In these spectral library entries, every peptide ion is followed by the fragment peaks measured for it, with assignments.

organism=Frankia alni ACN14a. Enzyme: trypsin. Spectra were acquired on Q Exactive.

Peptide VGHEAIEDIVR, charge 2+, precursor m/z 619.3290
86.0971 34 imm. L/I
110.0717 100 imm. H
120.0814 11
129.1025 23 a(2)
136.0760 12
141.1024 16
156.0767 28
169.0972 18
175.1191 47 y(1)
187.0715 9
187.1445 9
195.0877 21 internal GH
215.1393 10
223.1549 15
227.1138 10
240.1348 11
251.1504 16
258.1082 11
260.1965 10
267.1091 22 internal HE
272.1707 10
294.1560 37 b(3)
360.1557 10
387.2712 23 y(3)
389.6959 9
395.2084 19
423.1990 17 b(4)
494.2329 14 b(5)
502.2968 10 y(4)
539.2582 10
541.2855 48 y(9)++
552.2820 14
569.7963 20 y(10)++
610.3046 18
631.3404 22 y(5)
688.3692 11
744.4249 22 y(6)
815.4622 60 y(7)
944.5056 53 y(8)
986.4902 11
Match confidence: confident

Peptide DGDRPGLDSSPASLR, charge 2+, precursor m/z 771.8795
110.0716 4
129.1027 3
158.0927 2 y(1)-NH3
175.1191 14 y(1)
186.0879 2
244.1657 5
256.1300 2 internal SPA
257.1228 3
271.1773 2 y(2)-NH3
274.1873 7
329.1566 3 internal GDR
358.2092 2 y(3)-NH3
427.1569 2 b(4)-NH3
444.1826 10 b(4)
526.2984 2 y(5)-NH3
543.3293 3 y(5)
550.2913 6 y(11)++
619.8385 2
628.3421 31 y(12)++
676.3405 2
705.3605 2 y(14)-H2O++
711.3394 6 b(7)
714.3660 100 y(14)++
717.3892 30 y(7)
741.3729 2
750.8629 2
754.3684 2
756.8719 3
762.8754 12 precursor-H2O++
763.3705 15 precursor-NH3++
826.3690 22 b(8)
832.4155 4 y(8)
901.4589 5
1000.4362 4 b(10)
1002.5241 2 y(10)
1099.5748 20 y(11)
1168.5350 2 b(12)
1255.5599 2 b(13)
1340.6469 3 a(14)
1368.6357 3 b(14)
Match confidence: confident

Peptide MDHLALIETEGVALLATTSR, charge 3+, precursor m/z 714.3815
157.1335 19 internal LA-CO
175.1192 35 y(1)
185.1287 21 internal LA
199.1803 10
201.1236 10
229.1177 11
231.0975 12 internal ET
258.0909 9
288.1190 12 internal TEG
300.1554 51
363.1986 14 y(3)
385.2455 13
413.2397 24
462.2327 10 b(8)++
464.2458 47 y(4)
476.2573 13
497.2128 11 b(4)
535.2838 100 y(5)
568.2566 28 b(5)
581.3220 13
591.2727 16
605.7922 14 b(11)++
648.3687 87 y(6)
662.3109 32
681.3389 47 b(6)
687.4156 11
761.4543 63 y(7)
775.3953 33
794.4226 42 b(7)
832.4894 82 y(8)
886.4272 10
904.4371 81
923.4647 26 b(8)
931.5582 10 y(9)
988.5795 31 y(10)
1017.5218 43
1130.6073 11
1210.5802 37 b(11)
1245.6335 21
1380.6815 10 b(13)
Match confidence: confident